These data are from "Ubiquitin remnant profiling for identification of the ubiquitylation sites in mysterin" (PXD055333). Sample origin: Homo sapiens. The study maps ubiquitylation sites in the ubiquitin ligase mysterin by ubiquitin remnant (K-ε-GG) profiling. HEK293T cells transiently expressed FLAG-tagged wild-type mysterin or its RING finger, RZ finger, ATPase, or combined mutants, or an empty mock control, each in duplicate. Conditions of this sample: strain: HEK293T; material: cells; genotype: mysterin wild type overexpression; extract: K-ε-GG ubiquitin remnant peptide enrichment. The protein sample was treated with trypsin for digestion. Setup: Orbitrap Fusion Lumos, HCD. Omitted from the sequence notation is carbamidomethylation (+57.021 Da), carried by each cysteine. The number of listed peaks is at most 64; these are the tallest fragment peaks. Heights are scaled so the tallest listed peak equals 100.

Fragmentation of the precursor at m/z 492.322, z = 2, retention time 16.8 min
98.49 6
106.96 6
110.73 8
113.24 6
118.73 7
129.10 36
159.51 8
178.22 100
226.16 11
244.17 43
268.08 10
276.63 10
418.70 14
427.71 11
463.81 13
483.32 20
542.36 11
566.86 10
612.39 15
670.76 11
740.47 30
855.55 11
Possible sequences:
* KAK[GG]VAKPK (confidence 80%)
* K[GG]AKVAKPK (confidence 15%)
Protein: Histone H1.2 (H1-2, P16403)
Organism: Homo sapiens
Fragment matches for the first candidate: y2 244.17 | y1-H2O 129.10 | b6 740.47 | precursor-H2O++ 483.32 | b5 612.39 | y7 855.55 | y5 542.36 | y2-H2O 226.16